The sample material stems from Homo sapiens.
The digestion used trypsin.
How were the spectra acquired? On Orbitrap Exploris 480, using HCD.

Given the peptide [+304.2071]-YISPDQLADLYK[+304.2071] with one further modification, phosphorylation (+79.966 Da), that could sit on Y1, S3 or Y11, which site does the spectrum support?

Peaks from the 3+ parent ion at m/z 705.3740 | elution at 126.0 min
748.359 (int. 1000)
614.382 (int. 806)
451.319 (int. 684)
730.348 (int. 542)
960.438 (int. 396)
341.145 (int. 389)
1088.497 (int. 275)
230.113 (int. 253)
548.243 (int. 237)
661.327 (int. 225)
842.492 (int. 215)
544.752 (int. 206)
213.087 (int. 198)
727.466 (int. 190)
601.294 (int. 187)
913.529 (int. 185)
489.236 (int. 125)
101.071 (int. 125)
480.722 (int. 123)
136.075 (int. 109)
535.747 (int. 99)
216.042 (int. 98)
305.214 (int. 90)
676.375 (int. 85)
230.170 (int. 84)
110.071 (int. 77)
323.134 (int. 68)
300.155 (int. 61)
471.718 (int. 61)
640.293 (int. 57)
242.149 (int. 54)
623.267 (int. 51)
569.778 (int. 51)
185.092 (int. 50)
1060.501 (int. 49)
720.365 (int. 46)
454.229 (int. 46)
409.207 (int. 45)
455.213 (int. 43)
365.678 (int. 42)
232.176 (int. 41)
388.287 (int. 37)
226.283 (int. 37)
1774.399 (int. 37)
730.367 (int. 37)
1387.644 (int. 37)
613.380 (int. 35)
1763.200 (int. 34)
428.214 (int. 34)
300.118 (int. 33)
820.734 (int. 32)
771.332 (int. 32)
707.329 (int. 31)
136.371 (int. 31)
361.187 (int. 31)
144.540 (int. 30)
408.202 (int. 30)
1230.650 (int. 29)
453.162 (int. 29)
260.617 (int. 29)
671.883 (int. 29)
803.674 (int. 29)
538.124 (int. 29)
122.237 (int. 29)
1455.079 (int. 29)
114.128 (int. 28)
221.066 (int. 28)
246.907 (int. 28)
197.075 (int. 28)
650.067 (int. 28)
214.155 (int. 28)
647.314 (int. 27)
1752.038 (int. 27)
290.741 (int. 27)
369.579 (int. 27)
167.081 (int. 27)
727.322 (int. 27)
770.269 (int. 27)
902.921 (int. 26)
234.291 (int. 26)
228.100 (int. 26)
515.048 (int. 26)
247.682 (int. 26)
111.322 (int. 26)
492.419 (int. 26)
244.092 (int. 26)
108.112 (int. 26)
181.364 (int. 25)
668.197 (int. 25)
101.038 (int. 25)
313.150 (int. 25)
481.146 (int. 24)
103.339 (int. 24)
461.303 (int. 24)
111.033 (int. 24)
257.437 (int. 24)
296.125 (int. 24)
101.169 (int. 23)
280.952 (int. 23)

The observation of b1 at 548.243 and b2 at 661.327 is consistent with Y1 and inconsistent with S3. Placement on Y1 fits y2 at 614.382, b3 at 748.359 and b5 at 960.438; placement on Y11 does not. So it is Y1: [+304.2071]-Y[+79.9663]ISPDQLADLYK[+304.2071].

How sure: 99%
Peak assignments:
101.071: Q immonium
136.075: Y immonium
167.081: int(SP-H2O)
185.092: int(SP)
213.087: int(PD)
214.155: int(QL-CO)
216.042: Y(ph) immonium
242.149: int(QL)
244.092: int(DQ)
300.118: int(SPD)
300.155: int(LAD)
305.214: tag ion
341.145: int(PDQ)
428.214: int(DQLA)
451.319: y1
454.229: int(PDQL)
548.243: b1
614.382: y2
640.293: int(PDQLAD)
661.327: b2
720.365: a3
727.466: y3
730.348: b3-H2O
748.359: b3
842.492: y4
913.529: y5
960.438: b5
1060.501: a6
1088.497: b6
1387.644: b9